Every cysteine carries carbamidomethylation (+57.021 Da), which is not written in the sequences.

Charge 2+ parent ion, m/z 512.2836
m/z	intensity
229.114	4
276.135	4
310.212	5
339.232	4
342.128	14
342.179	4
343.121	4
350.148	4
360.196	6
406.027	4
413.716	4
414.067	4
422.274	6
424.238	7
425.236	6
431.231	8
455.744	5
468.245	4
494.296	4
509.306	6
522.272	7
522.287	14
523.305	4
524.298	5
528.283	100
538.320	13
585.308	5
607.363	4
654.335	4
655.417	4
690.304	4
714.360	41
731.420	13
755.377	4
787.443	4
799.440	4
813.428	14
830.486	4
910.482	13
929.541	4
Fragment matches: y3 +QGR = 360.20 | y4 +A = 431.23 | y5 +P = 528.28 | y6 +W = 714.36 | y7 +V = 813.43 | y8 +P = 910.48 | y8^2 = 455.74 | b3 +LPV = 310.21
Likeliest peptide: LPVWPAQGR [99%]
Modifications: none | Monoisotopic mass: 1022.5661 Da | Precursor mass error: -13.2 ppm | Specificity: one end was not made by the enzyme | Stretches of unproven order: Q7-R9

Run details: The sample: organism: Macaca fascicularis; material: sperm. Digestion was done with trypsin. Instrument used: timsTOF Pro.